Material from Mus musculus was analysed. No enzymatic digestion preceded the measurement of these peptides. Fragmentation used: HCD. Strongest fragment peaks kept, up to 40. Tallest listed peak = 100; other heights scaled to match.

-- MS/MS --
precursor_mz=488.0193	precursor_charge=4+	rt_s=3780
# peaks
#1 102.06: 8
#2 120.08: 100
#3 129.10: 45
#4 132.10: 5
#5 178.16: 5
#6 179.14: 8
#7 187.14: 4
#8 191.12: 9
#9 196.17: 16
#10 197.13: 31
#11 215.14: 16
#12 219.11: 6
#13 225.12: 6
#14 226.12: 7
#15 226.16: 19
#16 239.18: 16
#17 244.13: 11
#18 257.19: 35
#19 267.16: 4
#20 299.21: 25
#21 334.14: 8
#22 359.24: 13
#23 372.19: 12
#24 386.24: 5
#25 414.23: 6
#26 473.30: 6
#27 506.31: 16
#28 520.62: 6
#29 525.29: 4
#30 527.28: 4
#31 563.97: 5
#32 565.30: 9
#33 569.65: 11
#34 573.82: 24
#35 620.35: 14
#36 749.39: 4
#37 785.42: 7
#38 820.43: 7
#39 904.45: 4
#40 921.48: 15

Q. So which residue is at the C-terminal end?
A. It is leucine or isoleucine (L/I).

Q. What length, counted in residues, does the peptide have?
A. 17 residues.

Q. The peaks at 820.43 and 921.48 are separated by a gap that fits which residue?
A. Delta = 101.05; match: threonine (T) (residue mass 101.05).

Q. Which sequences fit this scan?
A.
1) ELFADKVPKTAENFRAL [firm, 99%]

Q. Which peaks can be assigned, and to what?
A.
mz,ion
102.06,a1
120.08,imm(F)
132.10,y1
191.12,int FA-CO
197.13,int VP
215.14,a2
219.11,int FA
225.12,b2-H2O
226.16,int PK
244.13,int DK
334.14,int FAD
359.24,y3
372.19,b3-H2O
414.23,int ADKV
506.31,y4
520.62,y14³⁺
525.29,y9²⁺
527.28,int PKTAE
565.30,y10-NH3²⁺
569.65,y15³⁺
573.82,y10²⁺
620.35,y5
749.39,y6
785.42,b7-H2O
820.43,y7
904.45,y8-NH3
921.48,y8